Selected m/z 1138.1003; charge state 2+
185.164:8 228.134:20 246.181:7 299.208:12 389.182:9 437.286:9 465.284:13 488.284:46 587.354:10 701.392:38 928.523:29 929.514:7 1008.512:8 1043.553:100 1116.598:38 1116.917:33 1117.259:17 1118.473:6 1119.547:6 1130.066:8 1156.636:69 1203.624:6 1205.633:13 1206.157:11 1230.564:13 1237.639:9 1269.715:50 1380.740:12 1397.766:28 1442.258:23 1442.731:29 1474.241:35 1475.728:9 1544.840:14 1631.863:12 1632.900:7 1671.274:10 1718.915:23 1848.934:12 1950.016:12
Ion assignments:
* 228.134 = b3
* 246.181 = y2
* 488.284 = y5
* 587.354 = y6
* 701.392 = y7
* 928.523 = y9
* 1043.553 = y10
* 1119.547 = b11
* 1156.636 = y11
* 1269.715 = y12
* 1380.740 = y13-17
* 1397.766 = y13
* 1544.840 = y14
* 1631.863 = y15
* 1718.915 = y16
Candidates:
  VAGVTESSFQLIDNINVGGQVK	0.99
PTMs: none | Molecular formula: C99H163N27O34 | Calculated mass: 2274.1856 Da | Error: +0.2 ppm | Explained intensity: 57% | Cleavages seen: 13 of 21 | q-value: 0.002 | Protein's organism: Flavobacterium johnsoniae | Order not fixed by the main ion series: V1-G3, V4-E6, N14-I15, G18-Q20, V21-K22

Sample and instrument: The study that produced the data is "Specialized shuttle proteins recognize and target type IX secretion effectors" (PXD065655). The sample under study is from Flavobacterium johnsoniae. Conditions of this sample: strain: CJ1827 (streptomycin-resistant derivative of ATCC 17061); material: cell lysate; medium: Casitone Yeast Extract (CYE); extract: anti-GFP co-immunoprecipitation after DSSO cross-linking. Proteolytic enzyme: trypsin. The spectra were recorded on Q Exactive Plus. These are deconvoluted peaks, so an ion of higher charge, the precursor included, can appear at its 1+ m/z.